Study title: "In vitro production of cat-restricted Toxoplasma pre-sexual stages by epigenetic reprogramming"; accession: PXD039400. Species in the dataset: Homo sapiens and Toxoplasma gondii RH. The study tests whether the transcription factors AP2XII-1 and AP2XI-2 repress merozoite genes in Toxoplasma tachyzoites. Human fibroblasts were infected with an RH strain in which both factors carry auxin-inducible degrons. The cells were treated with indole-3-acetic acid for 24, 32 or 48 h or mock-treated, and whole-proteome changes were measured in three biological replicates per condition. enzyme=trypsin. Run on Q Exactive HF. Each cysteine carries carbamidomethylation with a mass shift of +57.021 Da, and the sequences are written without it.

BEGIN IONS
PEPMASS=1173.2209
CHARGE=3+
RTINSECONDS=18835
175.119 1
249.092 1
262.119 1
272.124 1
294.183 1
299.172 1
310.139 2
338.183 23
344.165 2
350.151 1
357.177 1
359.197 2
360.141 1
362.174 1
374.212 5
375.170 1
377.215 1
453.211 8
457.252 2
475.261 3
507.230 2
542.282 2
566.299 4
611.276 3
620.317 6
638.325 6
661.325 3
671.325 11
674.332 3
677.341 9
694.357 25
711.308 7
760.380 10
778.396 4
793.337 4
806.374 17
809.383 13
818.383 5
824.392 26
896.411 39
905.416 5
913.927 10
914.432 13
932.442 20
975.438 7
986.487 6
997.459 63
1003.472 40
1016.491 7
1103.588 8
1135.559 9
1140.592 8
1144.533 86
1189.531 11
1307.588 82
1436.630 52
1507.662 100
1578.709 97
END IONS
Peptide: ILM(ox)TYGEPLTTEEFNALAAEYFTSDQIDYR
Confidence: almost certain, 99%
Modified residues: oxidation on M3 | Formula: C158H233N35O54S | Mass error: +3.6 ppm | Intensity explained: 84% | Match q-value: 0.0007 | From protein: Calmodulin (BN1205_076770, A0A0F7V1A1) | Residues: 173-202 | Neutral mass: 3516.641 Da | Cleavage: one end was not made by the enzyme | Residues whose order the peaks leave open: I1-M3, G6-E7, P8-T10, T11-L17
Peaks accounted for:
y1	175.12
y2	338.18
y3	453.21
y4	566.30
y5	694.36
y6	809.38
y7	896.41
y8	997.46
y9	1144.53
y10	1307.59
y11	1436.63
y12	1507.66
y13	1578.71
b3	374.21
b4	475.26
b5	638.33
b7	824.39
b10	1135.56
y17-H2O++	1003.47
b4-H2O	457.25
b5-H2O	620.32
b6-H2O	677.34
b7-H2O	806.37
internal-M(ox)T	249.09
internal-FN	262.12
internal-AAE	272.12
internal-NAL	299.17
internal-LM(ox)T-H2O	344.17
internal-DQI	357.18
internal-TEE	360.14
internal-LM(ox)T	362.17
internal-PLTTE	542.28
internal-PLTTEE	671.33